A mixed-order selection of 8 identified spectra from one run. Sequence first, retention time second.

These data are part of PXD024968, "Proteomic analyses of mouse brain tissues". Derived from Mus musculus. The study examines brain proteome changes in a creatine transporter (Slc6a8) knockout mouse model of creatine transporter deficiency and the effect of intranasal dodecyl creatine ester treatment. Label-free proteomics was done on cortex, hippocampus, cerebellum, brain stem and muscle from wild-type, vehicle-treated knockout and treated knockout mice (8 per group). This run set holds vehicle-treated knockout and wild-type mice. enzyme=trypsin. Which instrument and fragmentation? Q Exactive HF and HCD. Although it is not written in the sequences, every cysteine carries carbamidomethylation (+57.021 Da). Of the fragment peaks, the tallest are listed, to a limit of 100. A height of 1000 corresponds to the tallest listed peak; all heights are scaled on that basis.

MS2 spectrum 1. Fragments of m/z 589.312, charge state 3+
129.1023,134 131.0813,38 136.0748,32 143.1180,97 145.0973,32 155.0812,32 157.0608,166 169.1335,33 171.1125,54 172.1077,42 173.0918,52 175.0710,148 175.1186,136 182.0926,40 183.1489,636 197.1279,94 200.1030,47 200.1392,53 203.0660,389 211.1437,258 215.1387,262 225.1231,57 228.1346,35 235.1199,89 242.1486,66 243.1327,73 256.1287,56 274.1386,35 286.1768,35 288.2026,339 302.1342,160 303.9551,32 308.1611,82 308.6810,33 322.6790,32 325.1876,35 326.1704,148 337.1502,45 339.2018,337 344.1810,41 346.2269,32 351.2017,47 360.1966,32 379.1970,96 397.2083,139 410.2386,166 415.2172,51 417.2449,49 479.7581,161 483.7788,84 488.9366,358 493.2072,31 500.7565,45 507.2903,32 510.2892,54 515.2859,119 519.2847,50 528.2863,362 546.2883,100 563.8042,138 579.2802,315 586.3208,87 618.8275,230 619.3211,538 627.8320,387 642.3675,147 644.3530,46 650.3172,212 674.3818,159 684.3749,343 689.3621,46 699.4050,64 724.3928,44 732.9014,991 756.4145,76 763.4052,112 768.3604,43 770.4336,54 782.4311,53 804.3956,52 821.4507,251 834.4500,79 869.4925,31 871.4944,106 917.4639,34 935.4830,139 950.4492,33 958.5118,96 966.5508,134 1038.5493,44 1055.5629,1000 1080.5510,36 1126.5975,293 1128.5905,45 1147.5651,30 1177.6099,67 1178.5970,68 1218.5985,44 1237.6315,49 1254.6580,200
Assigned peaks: 175.1186: y1, 288.2026: y2, 417.2449: y3, 546.2883: y4, 674.3818: y5, 821.4507: y6, 958.5118: y7, 479.7581: y7^2, 1055.5629: y8, 528.2863: y8^2, 1126.5975: y9, 563.8042: y9^2, 1254.6580: y10, 627.8320: y10^2, 684.3749: y11^2, 732.9014: y12^2, 488.9366: y12^3, 782.4311: y13^2, 203.0660: b2, 302.1342: b3, 519.2847: y8-H2O^2, 1237.6315: y10-NH3, 618.8275: y10-H2O^2, 619.3211: y10-NH3^2, 724.3928: y12-NH3^2, 175.0710: a2, 274.1386: a3, 169.1335: int VP-CO, 172.1077: int QA-CO, 183.1489: int PI-CO, 197.1279: int VP, 200.1030: int QA, 211.1437: int PI, 215.1387: int EL-CO, 225.1231: int EL-H2O, 235.1199: int PH, 242.1486: int IQ, 243.1327: int EL, 339.2018: int PIQ, 410.2386: int PIQA, 507.2903: int PIQAP, 644.3530: int PIQAPH
Candidate: SDVPIQAPHFKEELR
Match probability: 99%
Recorded at 41.4 min

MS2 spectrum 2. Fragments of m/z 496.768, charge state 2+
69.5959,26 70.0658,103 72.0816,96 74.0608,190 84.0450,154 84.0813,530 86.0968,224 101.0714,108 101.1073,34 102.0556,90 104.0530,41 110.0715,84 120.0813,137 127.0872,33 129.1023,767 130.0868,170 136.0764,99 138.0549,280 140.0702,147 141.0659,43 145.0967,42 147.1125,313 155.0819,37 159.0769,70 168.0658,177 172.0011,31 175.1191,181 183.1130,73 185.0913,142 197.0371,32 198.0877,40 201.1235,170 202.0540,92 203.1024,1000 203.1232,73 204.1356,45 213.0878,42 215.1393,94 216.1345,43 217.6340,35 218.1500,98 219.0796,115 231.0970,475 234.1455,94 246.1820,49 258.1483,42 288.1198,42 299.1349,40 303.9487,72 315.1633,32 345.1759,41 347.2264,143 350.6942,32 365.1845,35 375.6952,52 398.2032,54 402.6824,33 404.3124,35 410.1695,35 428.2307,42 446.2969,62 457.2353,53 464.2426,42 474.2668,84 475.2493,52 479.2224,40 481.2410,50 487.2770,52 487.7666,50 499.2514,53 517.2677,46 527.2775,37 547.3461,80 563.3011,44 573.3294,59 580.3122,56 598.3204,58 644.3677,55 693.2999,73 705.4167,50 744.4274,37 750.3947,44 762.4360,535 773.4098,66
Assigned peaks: 147.1125: y1, 246.1820: y2, 347.2264: y3, 446.2969: y4, 547.3461: y5, 705.4167: y7, 762.4360: y8, 231.0970: b2, 288.1198: b3, 129.1023: y1-H2O, 130.0868: y1-NH3, 744.4274: y8-H2O, 213.0878: b2-H2O, 74.0608: a1, 203.1024: a2, 487.7666: precursor-H2O^2, 72.0816: immonium V, 84.0450: immonium E-H2O, 84.0813: immonium K-NH3, 101.1073: immonium K, 102.0556: immonium E
Candidate: TEGGTTVTVK
Match probability: 99%
Recorded at 16.3 min

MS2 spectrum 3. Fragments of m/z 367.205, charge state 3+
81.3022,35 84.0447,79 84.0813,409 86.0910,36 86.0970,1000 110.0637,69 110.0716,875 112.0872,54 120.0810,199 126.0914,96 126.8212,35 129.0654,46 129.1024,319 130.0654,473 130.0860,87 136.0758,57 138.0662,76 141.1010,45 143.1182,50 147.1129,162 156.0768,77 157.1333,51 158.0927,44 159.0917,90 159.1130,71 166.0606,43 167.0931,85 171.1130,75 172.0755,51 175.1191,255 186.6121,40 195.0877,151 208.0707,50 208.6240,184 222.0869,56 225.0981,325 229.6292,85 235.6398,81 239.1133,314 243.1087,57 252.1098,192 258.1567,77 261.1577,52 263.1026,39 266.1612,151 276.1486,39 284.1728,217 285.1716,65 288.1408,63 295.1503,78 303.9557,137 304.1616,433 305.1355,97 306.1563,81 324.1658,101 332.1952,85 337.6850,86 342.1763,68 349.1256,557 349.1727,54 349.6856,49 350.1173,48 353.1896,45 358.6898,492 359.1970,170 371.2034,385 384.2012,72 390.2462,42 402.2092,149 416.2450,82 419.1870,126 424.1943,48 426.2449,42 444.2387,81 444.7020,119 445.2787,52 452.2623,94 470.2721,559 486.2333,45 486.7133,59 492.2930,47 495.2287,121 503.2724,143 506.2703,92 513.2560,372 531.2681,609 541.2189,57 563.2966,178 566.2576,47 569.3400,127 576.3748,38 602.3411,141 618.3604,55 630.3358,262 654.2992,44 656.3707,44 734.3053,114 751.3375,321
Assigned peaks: 147.1129: y1, 284.1728: y2, 371.2034: y3, 470.2721: y4, 235.6398: y4^2, 569.3400: y5, 285.1716: y5^2, 656.3707: y6, 258.1567: b2, 444.2387: b3, 531.2681: b4, 630.3358: b5, 129.1024: y1-H2O, 130.0860: y1-NH3, 266.1612: y2-H2O, 353.1896: y3-H2O, 452.2623: y4-H2O, 513.2560: b4-H2O, 416.2450: a3, 503.2724: a4, 602.3411: a5, 306.1563: int VSH-H2O, 324.1658: int VSH, 84.0813: immonium K-NH3, 110.0716: immonium H, 112.0872: immonium R-NH3, 159.0917: immonium W
Candidate: RTWSVVSHK
Match probability: 99%
Recorded at 15.2 min

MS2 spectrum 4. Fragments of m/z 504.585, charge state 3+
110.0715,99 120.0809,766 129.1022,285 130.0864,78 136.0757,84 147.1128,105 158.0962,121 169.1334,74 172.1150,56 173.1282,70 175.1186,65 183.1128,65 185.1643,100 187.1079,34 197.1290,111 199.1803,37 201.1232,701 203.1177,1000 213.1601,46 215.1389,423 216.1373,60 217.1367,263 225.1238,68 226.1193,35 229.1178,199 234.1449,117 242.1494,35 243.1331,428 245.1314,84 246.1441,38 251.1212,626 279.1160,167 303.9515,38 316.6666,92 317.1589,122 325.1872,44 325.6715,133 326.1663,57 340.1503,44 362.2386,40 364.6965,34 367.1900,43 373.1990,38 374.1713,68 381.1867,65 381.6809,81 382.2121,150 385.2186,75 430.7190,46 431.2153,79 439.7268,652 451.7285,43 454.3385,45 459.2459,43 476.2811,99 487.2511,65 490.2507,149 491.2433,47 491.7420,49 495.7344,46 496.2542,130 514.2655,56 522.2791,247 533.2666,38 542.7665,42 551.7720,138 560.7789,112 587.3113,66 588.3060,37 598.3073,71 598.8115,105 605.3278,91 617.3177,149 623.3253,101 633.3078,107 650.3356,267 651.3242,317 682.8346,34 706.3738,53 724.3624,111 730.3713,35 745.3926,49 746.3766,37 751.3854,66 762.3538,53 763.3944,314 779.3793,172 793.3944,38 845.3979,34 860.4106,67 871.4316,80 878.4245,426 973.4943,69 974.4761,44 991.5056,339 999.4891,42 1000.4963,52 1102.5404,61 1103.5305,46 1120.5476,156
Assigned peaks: 147.1128: y1, 234.1449: y2, 362.2386: y3, 476.2811: y4, 605.3278: y5, 706.3738: y6, 763.3944: y7, 878.4245: y8, 991.5056: y9, 496.2542: y9^2, 1120.5476: y10, 560.7789: y10^2, 617.3177: y11^2, 682.8346: y12^2, 279.1160: b2, 129.1022: y1-H2O, 130.0864: y1-NH3, 216.1373: y2-H2O, 587.3113: y5-H2O, 588.3060: y5-NH3, 745.3926: y7-H2O, 746.3766: y7-NH3, 373.1990: y7-H2O^2, 860.4106: y8-H2O, 973.4943: y9-H2O, 974.4761: y9-NH3, 487.2511: y9-H2O^2, 1102.5404: y10-H2O, 1103.5305: y10-NH3, 551.7720: y10-H2O^2, 251.1212: a2, 374.1713: int MIE, 120.0809: immonium F
Candidate: FMIELDGTENKSK
Match probability: 99%
Further peaks fit a co-eluting peptide: LSLPVQFHQHFR, charge 3, m/z 503.61; its peaks: 175.1186: y1, 201.1232: b2, 459.2459: y3, 724.3624: y5, 871.4316: y6, 999.4891: y7
Recorded at 45.6 min

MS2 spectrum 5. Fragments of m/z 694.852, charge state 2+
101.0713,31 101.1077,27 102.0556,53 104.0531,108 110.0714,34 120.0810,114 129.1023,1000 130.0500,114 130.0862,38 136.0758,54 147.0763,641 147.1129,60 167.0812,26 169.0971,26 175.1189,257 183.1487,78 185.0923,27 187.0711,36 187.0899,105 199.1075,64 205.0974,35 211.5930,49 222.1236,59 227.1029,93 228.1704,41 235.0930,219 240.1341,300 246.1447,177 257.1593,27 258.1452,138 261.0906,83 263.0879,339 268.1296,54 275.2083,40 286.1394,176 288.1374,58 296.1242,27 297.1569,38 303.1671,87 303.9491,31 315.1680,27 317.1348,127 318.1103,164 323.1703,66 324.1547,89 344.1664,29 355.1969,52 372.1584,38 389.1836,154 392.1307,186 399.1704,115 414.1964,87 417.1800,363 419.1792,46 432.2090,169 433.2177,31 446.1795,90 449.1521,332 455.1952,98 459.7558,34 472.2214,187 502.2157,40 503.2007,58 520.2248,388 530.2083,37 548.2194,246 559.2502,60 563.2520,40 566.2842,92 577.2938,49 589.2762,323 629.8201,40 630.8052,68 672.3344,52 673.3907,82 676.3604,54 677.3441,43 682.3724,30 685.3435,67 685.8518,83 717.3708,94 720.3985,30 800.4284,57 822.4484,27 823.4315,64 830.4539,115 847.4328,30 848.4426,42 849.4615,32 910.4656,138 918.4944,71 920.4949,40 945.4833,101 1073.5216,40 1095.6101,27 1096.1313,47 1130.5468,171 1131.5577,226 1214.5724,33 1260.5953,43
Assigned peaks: 175.1189: y1, 589.2762: y5, 717.3708: y6, 830.4539: y7, 945.4833: y8, 1131.5577: y9, 566.2842: y9^2, 1260.5953: y10, 630.8052: y10^2, 258.1452: b2, 559.2502: b4, 672.3344: b5, 800.4284: b6, 286.1394: y5-H2O^2, 240.1341: b2-H2O, 101.1077: a1, 685.8518: precursor-H2O^2, 318.1103: int MAD, 102.0556: immonium E, 104.0531: immonium M
Candidate: KEWDLKPMADR
Match probability: 99%
Recorded at 31.0 min

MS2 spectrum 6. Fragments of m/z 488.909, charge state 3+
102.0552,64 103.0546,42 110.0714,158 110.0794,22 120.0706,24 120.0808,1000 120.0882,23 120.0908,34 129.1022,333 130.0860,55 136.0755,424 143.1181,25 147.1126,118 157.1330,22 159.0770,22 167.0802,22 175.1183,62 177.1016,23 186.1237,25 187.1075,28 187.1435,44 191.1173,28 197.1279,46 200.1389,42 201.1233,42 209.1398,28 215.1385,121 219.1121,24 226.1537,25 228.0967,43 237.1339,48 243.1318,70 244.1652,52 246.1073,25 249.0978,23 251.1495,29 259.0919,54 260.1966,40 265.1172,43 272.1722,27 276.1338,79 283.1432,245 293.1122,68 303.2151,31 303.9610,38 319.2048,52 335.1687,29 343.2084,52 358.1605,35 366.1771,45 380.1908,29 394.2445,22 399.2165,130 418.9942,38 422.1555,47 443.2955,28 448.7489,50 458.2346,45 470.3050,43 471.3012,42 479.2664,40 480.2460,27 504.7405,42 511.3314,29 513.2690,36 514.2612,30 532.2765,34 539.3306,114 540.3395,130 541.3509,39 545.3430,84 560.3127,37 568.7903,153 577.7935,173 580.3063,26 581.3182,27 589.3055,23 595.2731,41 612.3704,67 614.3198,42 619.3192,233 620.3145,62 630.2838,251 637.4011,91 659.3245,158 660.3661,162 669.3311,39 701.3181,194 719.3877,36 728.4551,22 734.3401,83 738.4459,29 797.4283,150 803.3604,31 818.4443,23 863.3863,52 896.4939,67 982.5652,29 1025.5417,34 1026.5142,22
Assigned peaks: 147.1126: y1, 303.2151: y2, 545.3430: y4, 660.3661: y5, 797.4283: y6, 399.2165: y6^2, 896.4939: y7, 448.7489: y7^2, 1025.5417: y8, 513.2690: y8^2, 577.7935: y9^2, 659.3245: y10^2, 129.1022: y1-H2O, 130.0860: y1-NH3, 568.7903: y9-H2O^2, 283.1432: a2, 209.1398: int VH-CO, 215.1385: int LE-CO, 237.1339: int VH, 243.1318: int LE, 259.0919: int EE, 265.1172: int YE-CO, 293.1122: int YE, 358.1605: int EEV, 366.1771: int EVH, 422.1555: int YEE, 514.2612: int DLER, 102.0552: immonium E, 110.0714: immonium H, 120.0808: immonium F, 136.0755: immonium Y
Candidate: FYEEVHDLERK
Match probability: 99%
Recorded at 29.6 min

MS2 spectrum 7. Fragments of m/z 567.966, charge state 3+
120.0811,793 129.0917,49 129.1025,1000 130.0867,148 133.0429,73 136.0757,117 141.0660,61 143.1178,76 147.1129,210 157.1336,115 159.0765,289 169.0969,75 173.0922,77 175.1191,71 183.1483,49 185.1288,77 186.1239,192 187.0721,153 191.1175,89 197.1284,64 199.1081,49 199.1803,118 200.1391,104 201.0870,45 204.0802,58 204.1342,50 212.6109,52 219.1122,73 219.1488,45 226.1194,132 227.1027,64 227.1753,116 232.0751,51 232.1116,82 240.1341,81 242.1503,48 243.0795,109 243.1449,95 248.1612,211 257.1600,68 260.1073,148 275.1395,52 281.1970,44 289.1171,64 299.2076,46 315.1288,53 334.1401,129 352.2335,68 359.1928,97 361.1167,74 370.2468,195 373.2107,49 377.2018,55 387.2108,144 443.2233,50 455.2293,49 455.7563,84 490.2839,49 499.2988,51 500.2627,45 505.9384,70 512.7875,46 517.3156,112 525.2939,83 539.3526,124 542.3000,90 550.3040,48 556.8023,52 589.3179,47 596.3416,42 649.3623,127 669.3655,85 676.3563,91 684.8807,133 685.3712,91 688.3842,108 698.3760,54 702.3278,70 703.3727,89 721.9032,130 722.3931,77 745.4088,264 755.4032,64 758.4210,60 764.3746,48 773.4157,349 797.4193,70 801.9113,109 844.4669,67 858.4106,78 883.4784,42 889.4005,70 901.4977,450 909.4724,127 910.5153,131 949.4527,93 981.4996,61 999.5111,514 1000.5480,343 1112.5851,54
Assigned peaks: 147.1129: y1, 248.1612: y2, 377.2018: y3, 490.2839: y4, 688.3842: y6, 745.4088: y7, 373.2107: y7^2, 844.4669: y8, 901.4977: y9, 1000.5480: y10, 721.9032: y14^2, 801.9113: y15^2, 260.1073: b2, 702.3278: b6, 858.4106: b8, 129.1025: y1-H2O, 130.0867: y1-NH3, 359.1928: y3-H2O, 883.4784: y9-H2O, 232.1116: a2, 315.1288: int AEN, 361.1167: int CAE, 443.2233: int AENK, 133.0429: immonium C(cam)
Candidate: VCAENKVGVGPTIETK
Match probability: 99%
Further peaks fit a co-eluting peptide: DAFAGKLPEPSKNAEK, charge 3, m/z 567.97; its peaks: 187.0721: b2, 334.1401: b3, 703.3727: b7, 773.4157: y7, 999.5111: y9
Recorded at 28.9 min

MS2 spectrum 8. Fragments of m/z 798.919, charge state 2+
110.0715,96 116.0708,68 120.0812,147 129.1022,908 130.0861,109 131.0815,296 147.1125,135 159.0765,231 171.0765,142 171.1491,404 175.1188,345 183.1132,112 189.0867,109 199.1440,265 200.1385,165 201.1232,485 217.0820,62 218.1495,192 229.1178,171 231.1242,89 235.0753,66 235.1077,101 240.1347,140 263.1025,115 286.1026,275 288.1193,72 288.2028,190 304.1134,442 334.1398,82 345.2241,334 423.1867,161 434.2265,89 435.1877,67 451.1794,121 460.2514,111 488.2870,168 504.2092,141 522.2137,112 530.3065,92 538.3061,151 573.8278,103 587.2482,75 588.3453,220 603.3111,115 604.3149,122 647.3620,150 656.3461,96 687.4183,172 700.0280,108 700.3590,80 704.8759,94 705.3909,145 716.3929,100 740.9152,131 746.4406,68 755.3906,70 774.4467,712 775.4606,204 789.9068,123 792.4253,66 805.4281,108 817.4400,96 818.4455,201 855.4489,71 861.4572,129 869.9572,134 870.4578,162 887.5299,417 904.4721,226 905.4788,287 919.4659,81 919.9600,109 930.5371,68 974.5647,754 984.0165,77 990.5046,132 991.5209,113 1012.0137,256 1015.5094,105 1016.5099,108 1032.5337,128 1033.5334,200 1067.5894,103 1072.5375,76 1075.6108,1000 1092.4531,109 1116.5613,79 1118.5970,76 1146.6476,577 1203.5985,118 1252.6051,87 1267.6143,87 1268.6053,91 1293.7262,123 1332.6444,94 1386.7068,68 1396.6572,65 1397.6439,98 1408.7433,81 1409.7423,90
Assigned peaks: 175.1188: y1, 345.2241: y3, 460.2514: y4, 588.3453: y5, 687.4183: y6, 774.4467: y7, 887.5299: y8, 974.5647: y9, 1075.6108: y10, 538.3061: y10^2, 1146.6476: y11, 573.8278: y11^2, 1293.7262: y12, 647.3620: y12^2, 1408.7433: y13, 704.8759: y13^2, 189.0867: b2, 304.1134: b3, 451.1794: b4, 522.2137: b5, 1252.6051: b12, 171.0765: b2-H2O, 286.1026: b3-H2O, 504.2092: b5-H2O, 423.1867: a4, 789.9068: precursor-H2O^2, 183.1132: int SL-H2O, 201.1232: int SL, 217.0820: int TD, 235.1077: int DF-CO, 263.1025: int DF, 334.1398: int DFA, 435.1877: int TDFA, 120.0812: immonium F, 1409.7423: y13+i
Candidate: STDFATSLSVKDAVR
Match probability: 90%
Further peaks fit a co-eluting peptide: VVESM(+15.99)QSTLDAEIR, charge 2, m/z 797.39; its peaks: 199.1440: b2, 288.2028: y2, 603.3111: y5, 716.3929: y6, 817.4400: y7, 904.4721: y8, 1032.5337: y9
Recorded at 46.0 min